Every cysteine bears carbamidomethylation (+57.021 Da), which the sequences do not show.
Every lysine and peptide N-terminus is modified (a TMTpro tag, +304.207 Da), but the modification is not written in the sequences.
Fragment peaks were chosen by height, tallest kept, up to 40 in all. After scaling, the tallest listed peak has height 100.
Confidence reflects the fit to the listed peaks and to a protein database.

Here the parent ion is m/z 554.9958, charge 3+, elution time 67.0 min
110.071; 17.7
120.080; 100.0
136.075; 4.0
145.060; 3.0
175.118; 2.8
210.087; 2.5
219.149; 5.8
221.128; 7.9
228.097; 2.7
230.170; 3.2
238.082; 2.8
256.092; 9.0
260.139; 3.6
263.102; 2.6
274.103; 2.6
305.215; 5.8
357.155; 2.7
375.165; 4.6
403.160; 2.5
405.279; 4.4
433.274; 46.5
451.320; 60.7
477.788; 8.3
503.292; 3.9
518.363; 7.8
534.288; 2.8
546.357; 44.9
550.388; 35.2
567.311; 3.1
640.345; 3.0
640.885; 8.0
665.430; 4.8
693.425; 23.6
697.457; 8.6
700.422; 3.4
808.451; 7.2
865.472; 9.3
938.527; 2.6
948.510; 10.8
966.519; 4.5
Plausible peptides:
#1 QIFN(+0.98)GTFVK: almost certain
Chemical formula: C66[13C]14H125N13[15N]4O20; Monoisotopic mass: 1661.9638 Da; Bonds covered: 8 of 8; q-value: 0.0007; Protein: Large ribosomal subunit protein uL30 (RPL7, P18124); Residues the ladder does not order: none
Identified fragments: 120.080 (imm. F); 451.320 (y1); 433.274 (b1); 546.357 (b2); 550.388 (y2); 693.425 (b3); 948.510 (b6-H2O); 865.472 (b5); 256.092 (internal N(+0.98)GT-H2O); 697.457 (y3); 518.363 (a2); 808.451 (b4); 305.215 (intact tag); 665.430 (a3); 966.519 (b6); 405.279 (a1); 274.103 (internal N(+0.98)GT); 938.527 (a6); 263.102 (internal FN(+0.98))

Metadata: Species: Homo sapiens. Sample details: material: cells. Protease for the digest: trypsin. Peptides were fragmented with HCD.